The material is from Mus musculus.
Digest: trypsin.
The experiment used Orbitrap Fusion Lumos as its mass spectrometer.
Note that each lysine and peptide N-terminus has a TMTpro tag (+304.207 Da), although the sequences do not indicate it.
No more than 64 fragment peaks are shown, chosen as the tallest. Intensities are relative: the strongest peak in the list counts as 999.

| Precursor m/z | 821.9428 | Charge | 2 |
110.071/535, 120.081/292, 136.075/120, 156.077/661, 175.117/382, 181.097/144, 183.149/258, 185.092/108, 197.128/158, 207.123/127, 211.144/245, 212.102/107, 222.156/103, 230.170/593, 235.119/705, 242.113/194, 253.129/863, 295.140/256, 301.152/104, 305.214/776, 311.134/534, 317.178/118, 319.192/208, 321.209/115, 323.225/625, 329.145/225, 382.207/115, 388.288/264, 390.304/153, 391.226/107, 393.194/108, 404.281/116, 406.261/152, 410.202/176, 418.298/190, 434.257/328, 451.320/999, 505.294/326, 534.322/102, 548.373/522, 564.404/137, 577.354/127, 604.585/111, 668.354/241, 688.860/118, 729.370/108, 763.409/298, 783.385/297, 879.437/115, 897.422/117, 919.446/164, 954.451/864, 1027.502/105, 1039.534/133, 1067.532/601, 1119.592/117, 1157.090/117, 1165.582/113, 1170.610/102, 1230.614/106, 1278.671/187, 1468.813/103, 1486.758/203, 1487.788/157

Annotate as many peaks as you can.
156.077 y(1) +H
253.129 y(2) +P
434.257 b(1) +E
505.294 b(2) +A
668.354 b(3) +Y
783.385 b(4) +D
897.422 b(5) +N
954.451 b(6) +G
1067.532 b(7) +L
235.119 y(2)-H2O
406.261 a(1)
1039.534 a(7)
382.207 internal NGLP
110.071 H immonium
136.075 Y immonium
305.214 intact tag

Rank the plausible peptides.
EAYDNGLPLLPH
Match probability: 0.99

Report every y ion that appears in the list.
y1 and y2.

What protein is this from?
Serine/threonine-protein kinase MRCK gamma (Cdc42bpg, Q80UW5), residues 1082 to 1093.

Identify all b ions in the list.
b1, b2, b3, b4, b5, b6 and b7.